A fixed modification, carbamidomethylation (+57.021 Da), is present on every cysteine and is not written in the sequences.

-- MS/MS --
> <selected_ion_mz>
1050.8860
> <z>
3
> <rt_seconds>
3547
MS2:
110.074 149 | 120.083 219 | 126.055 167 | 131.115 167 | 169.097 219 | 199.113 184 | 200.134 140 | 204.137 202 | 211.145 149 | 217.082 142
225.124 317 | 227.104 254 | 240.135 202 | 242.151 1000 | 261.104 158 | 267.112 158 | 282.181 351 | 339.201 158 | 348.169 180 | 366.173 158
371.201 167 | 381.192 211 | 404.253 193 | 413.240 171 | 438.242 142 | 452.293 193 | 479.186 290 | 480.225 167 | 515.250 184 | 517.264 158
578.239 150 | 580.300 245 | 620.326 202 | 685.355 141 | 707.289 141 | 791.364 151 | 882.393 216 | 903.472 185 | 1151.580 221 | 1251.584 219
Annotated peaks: y2+ +GK at 204.14, y4+ +SL at 404.25, y6+ +SE at 620.33, y11+ at 1151.58, b2+ +LQ at 242.15, b4+ +LP at 452.29, b2-NH3+ at 225.12, internal LPA at 282.18, imm. H at 110.07, imm. F at 120.08
Call: LQLPALGLTCPDEHVEILDGFVLSESLGK
ID confidence: 60%
Runners-up: n/a

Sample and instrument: The sample comes from Oryctolagus cuniculus. Pooled seminal plasma was resolved by 1D SDS-PAGE into 5 slices, in-gel trypsin digested, and analysed by nano-LC (C18, 30 min gradient) on a TripleTOF 5600 in data-dependent acquisition for a spectral library. Sample details: strain: paternal line R; material: seminal plasma; extract: 1D SDS-PAGE gel slices, in-gel trypsin digest. The proteins were cleaved with trypsin. Acquired on TripleTOF 5600.